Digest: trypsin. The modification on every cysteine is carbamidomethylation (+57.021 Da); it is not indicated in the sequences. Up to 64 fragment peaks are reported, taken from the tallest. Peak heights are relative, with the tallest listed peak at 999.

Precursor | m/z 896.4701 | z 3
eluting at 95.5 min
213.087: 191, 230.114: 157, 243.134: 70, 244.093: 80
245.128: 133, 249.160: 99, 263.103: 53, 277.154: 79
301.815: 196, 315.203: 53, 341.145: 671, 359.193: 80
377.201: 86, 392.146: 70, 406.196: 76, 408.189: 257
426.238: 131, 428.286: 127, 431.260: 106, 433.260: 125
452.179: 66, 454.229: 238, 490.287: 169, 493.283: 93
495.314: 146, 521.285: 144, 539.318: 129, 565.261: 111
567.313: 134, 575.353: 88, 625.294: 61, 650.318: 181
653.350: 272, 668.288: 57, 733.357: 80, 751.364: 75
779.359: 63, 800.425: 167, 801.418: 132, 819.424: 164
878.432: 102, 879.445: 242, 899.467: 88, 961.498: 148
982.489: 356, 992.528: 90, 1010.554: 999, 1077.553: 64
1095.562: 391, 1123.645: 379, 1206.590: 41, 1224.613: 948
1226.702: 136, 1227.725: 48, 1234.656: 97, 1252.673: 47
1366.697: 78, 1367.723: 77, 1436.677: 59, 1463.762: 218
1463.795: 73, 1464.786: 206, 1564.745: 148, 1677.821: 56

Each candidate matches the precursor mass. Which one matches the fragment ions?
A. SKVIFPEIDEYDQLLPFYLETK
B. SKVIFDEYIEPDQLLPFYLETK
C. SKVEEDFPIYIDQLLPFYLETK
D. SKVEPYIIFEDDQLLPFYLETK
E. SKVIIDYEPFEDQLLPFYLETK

Best fit: B

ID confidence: secure, 99%
Interpreted peaks:
213.087  int. PD
243.134  int. IE
244.093  int. DQ
245.128  int. PF
249.160  int. YI-CO
263.103  int. FD
277.154  int. YI
315.203  b3
341.145  int. PDQ
359.193  y3-H2O
377.201  y3
392.146  int. FDE
406.196  int. EYI
408.189  int. PFY
428.286  b4
454.229  int. PDQL
490.287  y4
567.313  int. PDQLL
575.353  b5
650.318  int. PFYLE
653.350  y5
751.364  int. PFYLET
800.425  y6
801.418  b7-H2O
819.424  b7
879.445  y7-H2O
982.489  b8
992.528  y8-H2O
1010.554  y8
1077.553  b9-H2O
1095.562  b9
1123.645  y9
1206.590  b10-H2O
1224.613  b10
1234.656  y10-NH3
1436.677  b12
1463.762  y12
1564.745  b13
1677.821  b14